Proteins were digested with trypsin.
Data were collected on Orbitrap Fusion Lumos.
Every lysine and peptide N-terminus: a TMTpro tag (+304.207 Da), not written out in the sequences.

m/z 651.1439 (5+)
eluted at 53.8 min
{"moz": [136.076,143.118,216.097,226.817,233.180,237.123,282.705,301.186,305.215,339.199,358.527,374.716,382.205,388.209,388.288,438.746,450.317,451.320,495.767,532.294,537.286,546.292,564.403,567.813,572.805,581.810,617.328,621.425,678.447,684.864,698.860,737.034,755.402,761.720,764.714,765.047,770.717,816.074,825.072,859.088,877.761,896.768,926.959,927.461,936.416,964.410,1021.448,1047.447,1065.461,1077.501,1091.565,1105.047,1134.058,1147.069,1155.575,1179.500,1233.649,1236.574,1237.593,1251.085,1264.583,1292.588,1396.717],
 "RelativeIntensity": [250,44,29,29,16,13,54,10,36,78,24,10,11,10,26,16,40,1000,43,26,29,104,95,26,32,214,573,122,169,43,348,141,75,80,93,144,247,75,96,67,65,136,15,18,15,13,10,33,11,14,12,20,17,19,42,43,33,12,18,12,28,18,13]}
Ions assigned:
451.320 → y1
564.403 → y2
282.705 → y2²⁺
621.425 → y3
678.447 → y4
339.199 → b3²⁺
374.716 → b4²⁺
438.746 → b5²⁺
495.767 → b6²⁺
1091.565 → b7
546.292 → b7²⁺
581.810 → b8²⁺
1233.649 → b9
617.328 → b9²⁺
1396.717 → b10
698.860 → b10²⁺
755.402 → b11²⁺
926.959 → b15²⁺
1105.047 → b18²⁺
737.034 → b18³⁺
1155.575 → b19²⁺
770.717 → b19³⁺
825.072 → b20³⁺
877.761 → b22³⁺
896.768 → b23³⁺
537.286 → b7-H2O²⁺
572.805 → b8-H2O²⁺
1147.069 → b19-NH3²⁺
216.097 → int(NT)
136.076 → imm. Y
305.215 → whole tag
927.461 → b15²⁺ M+1
Rank 1: RTDAQNTAAYIGNGDRAETYTGGLK, probability 0.99
Precursor mass error: +0.1 ppm
Intensity explained: 80%
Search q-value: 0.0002
Observed mass: 3250.683 Da